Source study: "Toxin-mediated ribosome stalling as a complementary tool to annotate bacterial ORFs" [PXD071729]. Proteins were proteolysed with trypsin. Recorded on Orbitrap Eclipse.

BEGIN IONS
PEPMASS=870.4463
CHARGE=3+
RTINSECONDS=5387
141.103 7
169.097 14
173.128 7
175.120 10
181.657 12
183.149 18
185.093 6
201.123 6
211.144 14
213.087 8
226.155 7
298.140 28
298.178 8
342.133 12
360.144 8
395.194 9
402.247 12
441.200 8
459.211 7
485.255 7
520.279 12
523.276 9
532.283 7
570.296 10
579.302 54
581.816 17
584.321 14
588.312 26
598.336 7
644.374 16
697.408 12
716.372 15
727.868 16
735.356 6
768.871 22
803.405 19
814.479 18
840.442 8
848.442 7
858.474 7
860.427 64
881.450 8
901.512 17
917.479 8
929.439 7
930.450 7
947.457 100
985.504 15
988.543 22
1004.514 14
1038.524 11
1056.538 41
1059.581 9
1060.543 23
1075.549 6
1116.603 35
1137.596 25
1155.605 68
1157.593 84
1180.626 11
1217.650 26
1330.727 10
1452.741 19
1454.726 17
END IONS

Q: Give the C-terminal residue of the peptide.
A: Arginine [R].

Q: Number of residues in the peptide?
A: The peptide has 25 residues.

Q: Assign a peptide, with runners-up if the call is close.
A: ETEVIYLHAVPAEPLSGSQGEGGLR, almost certain

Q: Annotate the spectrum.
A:
141.103	int(PA-CO)
169.097	int(PA)
173.128	int(LS-CO)
175.120	y1+
183.149	int(PL-CO)
201.123	int(LS)
211.144	int(PL)
213.087	b2-H2O+
298.140	int(PAE)
298.178	int(PLS)
342.133	b3-H2O+
360.144	b3+
395.194	int(PAEP)
402.247	y4+
441.200	b4-H2O+
459.211	b4+
485.255	int(YLHA)
570.296	y6-H2O+
579.302	y12++
588.312	y6+
716.372	y7+
727.868	y15++
735.356	b6+
803.405	y8+
848.442	b7+
860.427	y9+
881.450	y18++
929.439	y10-H2O+
930.450	y10-H2O+ M+1
947.457	y10+
985.504	b8+
1038.524	b9-H2O+
1056.538	b9+
1060.543	y11+
1116.603	y22-H2O++
1137.596	b10-H2O+
1155.605	b10+
1157.593	y12+
1452.741	b13+
1454.726	y15+

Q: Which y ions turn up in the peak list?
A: y1, y4, y6, y7, y8, y9, y10, y11, y12, y15 and y18.

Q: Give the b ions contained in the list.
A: b3, b4, b6, b7, b8, b9, b10 and b13.